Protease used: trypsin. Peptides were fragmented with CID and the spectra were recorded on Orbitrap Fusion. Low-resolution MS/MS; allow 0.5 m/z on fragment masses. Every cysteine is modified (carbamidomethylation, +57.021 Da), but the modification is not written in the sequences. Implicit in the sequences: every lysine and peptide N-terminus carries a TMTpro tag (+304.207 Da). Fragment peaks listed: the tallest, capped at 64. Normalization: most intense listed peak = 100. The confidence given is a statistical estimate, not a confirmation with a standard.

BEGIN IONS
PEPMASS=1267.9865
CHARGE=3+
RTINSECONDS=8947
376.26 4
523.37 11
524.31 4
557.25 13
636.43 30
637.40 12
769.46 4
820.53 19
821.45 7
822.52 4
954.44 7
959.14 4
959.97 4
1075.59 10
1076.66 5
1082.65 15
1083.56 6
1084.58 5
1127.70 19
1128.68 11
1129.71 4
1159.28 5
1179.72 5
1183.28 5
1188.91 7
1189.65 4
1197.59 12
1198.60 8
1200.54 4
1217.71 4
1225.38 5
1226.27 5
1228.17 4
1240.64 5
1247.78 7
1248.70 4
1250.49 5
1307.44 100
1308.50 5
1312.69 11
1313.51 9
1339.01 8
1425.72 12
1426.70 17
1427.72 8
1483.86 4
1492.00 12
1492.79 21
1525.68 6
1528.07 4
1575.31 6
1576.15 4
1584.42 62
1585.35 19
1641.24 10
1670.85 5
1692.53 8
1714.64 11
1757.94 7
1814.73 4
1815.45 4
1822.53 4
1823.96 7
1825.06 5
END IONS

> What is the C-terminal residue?
R (arginine).

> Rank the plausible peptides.
1. AFLPSPPLPSDMLTYTELVLDDQGQLVHMNR, probability 99%

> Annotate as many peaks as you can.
{"y4": 557.25, "y6": 769.46, "y8": 954.44, "y9": 1082.65, "y10": 1197.59, "y11": 1312.69, "y12": 1425.72, "y26(2+)": 1492.00, "b1": 376.26, "b2": 523.37, "b3": 636.43, "b5": 820.53, "b8": 1127.70, "b11": 1426.70, "b13": 1670.85, "b30(2+)": 1814.73, "b15-18(2+)": 959.14, "b2 13C": 524.31, "b3 13C": 637.40, "b5 13C": 821.45, "y9 13C": 1083.56, "b8 13C": 1128.68, "y10 13C": 1198.60, "y11 13C": 1313.51, "b11 13C": 1427.72}

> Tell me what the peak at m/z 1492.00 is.
The signal at m/z 1492.00 corresponds to y26(2+), namely the last 26 residues (PPLPSDMLTYTELVLDDQGQLVHMNR), charge 2+.

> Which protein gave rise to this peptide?
Acetyl-CoA carboxylase 1 (ACACA, Q13085), residues 1620 to 1650.

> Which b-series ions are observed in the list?
b1, b2, b3, b5, b8, b11, b13 and b30.

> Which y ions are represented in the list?
y4, y6, y8, y9, y10, y11, y12 and y26.